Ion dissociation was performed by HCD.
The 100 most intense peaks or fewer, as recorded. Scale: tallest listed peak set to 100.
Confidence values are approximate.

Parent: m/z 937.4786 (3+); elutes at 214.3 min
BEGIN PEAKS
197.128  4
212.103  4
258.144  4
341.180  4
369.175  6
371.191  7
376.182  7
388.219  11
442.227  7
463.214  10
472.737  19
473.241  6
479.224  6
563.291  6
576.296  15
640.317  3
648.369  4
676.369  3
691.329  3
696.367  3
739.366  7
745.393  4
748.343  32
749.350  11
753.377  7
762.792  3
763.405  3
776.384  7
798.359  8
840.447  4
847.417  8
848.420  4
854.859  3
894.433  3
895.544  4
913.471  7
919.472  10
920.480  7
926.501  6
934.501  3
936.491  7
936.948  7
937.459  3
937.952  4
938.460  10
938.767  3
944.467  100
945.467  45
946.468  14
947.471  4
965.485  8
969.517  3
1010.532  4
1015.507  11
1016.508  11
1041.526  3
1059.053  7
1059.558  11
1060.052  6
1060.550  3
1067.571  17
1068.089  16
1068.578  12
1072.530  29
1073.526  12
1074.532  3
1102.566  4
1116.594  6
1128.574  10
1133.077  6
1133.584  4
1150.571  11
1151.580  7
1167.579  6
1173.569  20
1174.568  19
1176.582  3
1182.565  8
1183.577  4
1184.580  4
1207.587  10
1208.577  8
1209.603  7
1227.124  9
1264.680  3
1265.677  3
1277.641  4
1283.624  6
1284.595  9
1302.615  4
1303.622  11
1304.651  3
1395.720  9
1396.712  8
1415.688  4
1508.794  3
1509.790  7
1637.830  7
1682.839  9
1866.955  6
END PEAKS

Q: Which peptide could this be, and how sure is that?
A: SVATTSFPLHSPGLLETGAPVGDISGGDK
How sure: confident

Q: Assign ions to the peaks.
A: 197.13 internal PV; 258.14 b3; 341.18 b4-H2O; 369.18 internal PVGD; 376.18 y4; 442.23 b5-H2O; 463.21 y5; 472.74 y10++; 473.24 y10++ iso1; 576.30 y6; 691.33 y7; 748.34 y8; 749.35 y8 iso1; 847.42 y9; 848.42 y9 iso1; 944.47 y10; 945.47 y10 iso1; 946.47 y10 iso2; 947.47 y10 iso3; 1010.53 y21++; 1015.51 y11; 1016.51 y11 iso1; 1041.53 b10; 1059.05 y22++; 1059.56 y22++ iso1; 1060.05 y22++ iso2; 1060.55 y22++ iso3; 1072.53 y12; 1073.53 y12 iso1; 1074.53 y12 iso2; 1128.57 b11; 1167.58 y24-NH3++; 1173.57 y13; 1174.57 y13 iso1; 1207.59 b12-H2O; 1284.60 y14-H2O; 1302.62 y14; 1395.72 b14; 1396.71 b14 iso1; 1415.69 y15; 1508.79 b15; 1637.83 b16; 1682.84 y18; 1866.96 b19

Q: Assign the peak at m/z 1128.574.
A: It is b11 at m/z 1128.574: the first 11 residues (SVATTSFPLHS), charge 1+.